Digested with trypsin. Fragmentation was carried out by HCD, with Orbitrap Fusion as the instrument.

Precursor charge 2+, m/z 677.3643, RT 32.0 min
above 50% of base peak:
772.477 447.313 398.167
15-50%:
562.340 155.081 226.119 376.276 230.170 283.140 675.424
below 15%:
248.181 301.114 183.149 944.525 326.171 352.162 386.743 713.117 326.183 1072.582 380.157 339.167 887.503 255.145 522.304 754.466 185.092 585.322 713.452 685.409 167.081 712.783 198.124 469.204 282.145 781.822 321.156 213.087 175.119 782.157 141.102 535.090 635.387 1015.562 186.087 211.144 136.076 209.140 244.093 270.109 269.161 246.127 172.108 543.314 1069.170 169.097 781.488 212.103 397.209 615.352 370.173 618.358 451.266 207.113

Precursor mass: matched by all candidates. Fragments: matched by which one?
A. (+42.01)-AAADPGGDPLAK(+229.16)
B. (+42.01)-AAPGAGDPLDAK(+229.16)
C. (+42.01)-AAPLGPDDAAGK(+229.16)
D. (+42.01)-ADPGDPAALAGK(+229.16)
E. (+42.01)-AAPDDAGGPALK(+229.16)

B.

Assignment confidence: almost certain
What each peak is:
141.10 → int. AP-CO
155.08 → int. PG
167.08 → b2-H2O
169.10 → int. AP
183.15 → int. PL-CO
185.09 → b2
186.09 → int. GAG
211.14 → int. PL
213.09 → int. DP
226.12 → int. APG
230.17 → tag ion
244.09 → int. AGD
270.11 → int. GDP
282.15 → b3
283.14 → int. PGAG
301.11 → int. GAGD
321.16 → b4-H2O
326.17 → int. DPL
339.17 → b4
376.28 → y1
397.21 → int. PLDA
398.17 → int. PGAGD
447.31 → y2
562.34 → y3
585.32 → y10++
675.42 → y4
754.47 → y5-H2O
772.48 → y5
887.50 → y6
944.53 → y7
1015.56 → y8
1072.58 → y9